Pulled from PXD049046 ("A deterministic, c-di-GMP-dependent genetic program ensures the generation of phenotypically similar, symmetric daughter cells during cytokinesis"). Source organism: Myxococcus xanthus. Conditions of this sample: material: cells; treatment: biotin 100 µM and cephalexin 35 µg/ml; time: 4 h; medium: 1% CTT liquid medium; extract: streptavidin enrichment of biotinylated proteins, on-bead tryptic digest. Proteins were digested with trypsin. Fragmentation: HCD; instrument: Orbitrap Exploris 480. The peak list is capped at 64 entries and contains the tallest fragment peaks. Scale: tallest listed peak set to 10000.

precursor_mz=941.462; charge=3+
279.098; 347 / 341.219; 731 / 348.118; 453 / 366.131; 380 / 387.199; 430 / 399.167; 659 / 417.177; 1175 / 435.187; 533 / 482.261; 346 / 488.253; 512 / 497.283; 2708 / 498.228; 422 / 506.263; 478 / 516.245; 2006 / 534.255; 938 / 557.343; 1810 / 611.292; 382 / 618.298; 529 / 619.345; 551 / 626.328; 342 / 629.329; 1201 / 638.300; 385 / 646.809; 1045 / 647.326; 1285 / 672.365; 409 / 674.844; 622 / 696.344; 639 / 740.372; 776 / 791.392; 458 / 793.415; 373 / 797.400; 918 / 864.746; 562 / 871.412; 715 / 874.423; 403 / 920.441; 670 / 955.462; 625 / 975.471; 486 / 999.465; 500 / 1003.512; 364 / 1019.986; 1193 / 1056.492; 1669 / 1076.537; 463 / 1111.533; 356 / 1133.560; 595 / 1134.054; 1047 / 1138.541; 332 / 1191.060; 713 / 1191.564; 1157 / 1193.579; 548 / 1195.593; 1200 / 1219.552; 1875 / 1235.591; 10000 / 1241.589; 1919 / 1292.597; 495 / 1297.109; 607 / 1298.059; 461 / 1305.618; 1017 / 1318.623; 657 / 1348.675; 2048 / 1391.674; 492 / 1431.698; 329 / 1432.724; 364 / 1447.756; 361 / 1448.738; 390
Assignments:
b_3	341.219
y_5	497.283
y_6	626.328
y_7	740.372
y_8	871.412
y_9	999.465
y_19 2+	1019.986
y_10	1056.492
y_20 2+	1076.537
y_21 2+	1133.560
y_21 2+ isotope	1134.054
y_22 2+	1191.060
y_22 2+ isotope	1191.564
y_11	1219.552
y_23 2+	1241.589
b_12	1292.597
y_24-NH3 2+	1297.109
y_24 2+	1305.618
y_12	1318.623
b_13	1391.674
y_13	1431.698
Ranking:
1) VIQTDNLEASQAVLVYGQMNEPPGAR, carrying a sodium ion in place of a proton (+21.982 Da) at an undetermined site (prob. 90%)
Measured neutral mass: 2821.364 Da